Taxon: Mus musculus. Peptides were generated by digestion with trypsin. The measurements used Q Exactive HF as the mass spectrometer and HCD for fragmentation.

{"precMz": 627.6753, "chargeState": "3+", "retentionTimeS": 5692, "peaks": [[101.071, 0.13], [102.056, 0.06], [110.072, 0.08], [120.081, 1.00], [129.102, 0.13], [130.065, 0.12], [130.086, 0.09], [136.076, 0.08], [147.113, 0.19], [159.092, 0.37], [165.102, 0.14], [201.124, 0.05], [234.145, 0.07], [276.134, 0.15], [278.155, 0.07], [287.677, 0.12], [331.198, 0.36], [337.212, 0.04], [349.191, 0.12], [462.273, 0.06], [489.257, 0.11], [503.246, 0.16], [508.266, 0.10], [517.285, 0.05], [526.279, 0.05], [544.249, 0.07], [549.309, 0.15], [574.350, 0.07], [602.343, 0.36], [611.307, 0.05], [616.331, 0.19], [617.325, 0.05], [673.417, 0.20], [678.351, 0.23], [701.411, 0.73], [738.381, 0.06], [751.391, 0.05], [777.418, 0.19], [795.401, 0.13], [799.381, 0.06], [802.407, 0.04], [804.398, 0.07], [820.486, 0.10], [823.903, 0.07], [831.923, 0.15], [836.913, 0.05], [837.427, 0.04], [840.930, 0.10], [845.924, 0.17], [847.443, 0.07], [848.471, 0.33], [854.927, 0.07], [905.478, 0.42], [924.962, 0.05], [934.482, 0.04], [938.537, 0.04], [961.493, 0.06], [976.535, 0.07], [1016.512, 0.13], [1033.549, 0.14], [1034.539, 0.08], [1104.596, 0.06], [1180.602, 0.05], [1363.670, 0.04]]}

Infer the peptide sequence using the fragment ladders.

Neutral precursor mass: 1880.004 Da, from m/z 627.6753 at charge 3+.

For the y series, read from the C-terminus and start from water plus a proton (19.018):
y1 147.113: +128.095 = K
y2 278.155: +131.042 = M
y3 349.191: +71.036 = A
y4 462.273: +113.082 = L/I
y5 549.309: +87.036 = S
y6 678.351: +129.042 = E
y7 777.418: +99.067 = V
y? 905.478: +128.060 = a gap consistent with Q, or A + G
y? 1180.602: +275.124 = a gap consistent with F + Q, or K + M(+15.99)
Last y -> MH+ (whole peptide): 700.41 = a gap of unknown composition

Beginning at a proton (1.007), read the b ions from the N-terminus:
b? 489.257: +488.250 = a gap of unknown composition
b? 602.343: +113.086 = L/I
b? 701.411: +99.068 = V
b? 848.471: +147.060 = F
b? 976.535: +128.064 = Q
b? 1033.549: +57.014 = G
b? 1104.596: +71.047 = A

That gives [gap 488.250]LVFQGAVESLAMK; these steps do not settle the rest. L is written for L/I.

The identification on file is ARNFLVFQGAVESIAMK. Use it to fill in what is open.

488.250 Da is ARNF, whose residues add up to 488.250.
Total: 1879.998 Da calculated, 1880.004 Da from the precursor.

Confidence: very high
Peak labels:
101.071 → imm Q
102.056 → imm E
120.081 → imm F
129.102 → y(1)-H2O
130.086 → y(1)-NH3
147.113 → y(1)
201.124 → int(SI)
276.134 → int(FQ)
278.155 → y(2)
349.191 → y(3)
462.273 → y(4)
489.257 → b(4)
508.266 → y(10)-H2O++
517.285 → b(9)++
549.309 → y(5)
574.350 → a(5)
602.343 → b(5)
673.417 → a(6)
678.351 → y(6)
701.411 → b(6)
777.418 → y(7)
820.486 → a(7)
848.471 → b(7)
905.478 → y(9)
976.535 → b(8)
1033.549 → b(9)
1104.596 → b(10)
1180.602 → y(11)